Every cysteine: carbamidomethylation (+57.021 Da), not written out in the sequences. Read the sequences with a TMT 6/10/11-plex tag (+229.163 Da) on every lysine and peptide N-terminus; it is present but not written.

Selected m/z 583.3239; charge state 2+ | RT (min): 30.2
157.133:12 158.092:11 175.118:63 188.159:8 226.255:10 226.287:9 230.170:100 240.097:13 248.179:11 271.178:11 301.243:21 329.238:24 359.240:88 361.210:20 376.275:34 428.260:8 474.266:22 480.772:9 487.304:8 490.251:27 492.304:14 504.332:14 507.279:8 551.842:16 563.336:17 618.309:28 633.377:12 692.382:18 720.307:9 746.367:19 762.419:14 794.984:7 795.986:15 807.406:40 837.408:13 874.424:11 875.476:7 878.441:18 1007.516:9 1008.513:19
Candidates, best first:
  VYAEN[Deamidated]AIR (0.99)
Modified residues: deamidation on N5
Calculated mass: 1164.6342 Da
Error: -0.8 ppm
Bonds covered: 7 of 7
Organism: Homo sapiens
Order not fixed by the main ion series: none
Peak identities: intact tag (230.170), y3+ (359.240), y1+ (175.118), b5+ (807.406), b1+ (329.238), y4+ (474.266), a1+ (301.243), b6+ (878.441), b4+ (692.382), b3+ (563.336), b2+ (492.304), y7+ (837.408), y1-NH3+ (158.092), y2-NH3+ (271.178)

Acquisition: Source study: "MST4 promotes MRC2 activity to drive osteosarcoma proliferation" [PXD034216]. Organism of origin: Homo sapiens. Conditions of this sample: strain: SaOS-2; material: osteosarcoma cells; tmt mix: MST4 overexpression and empty vector control, three replicates each. The digest was prepared with trypsin. The peptide ions were fragmented by HCD; the mass spectrometer was Orbitrap Fusion.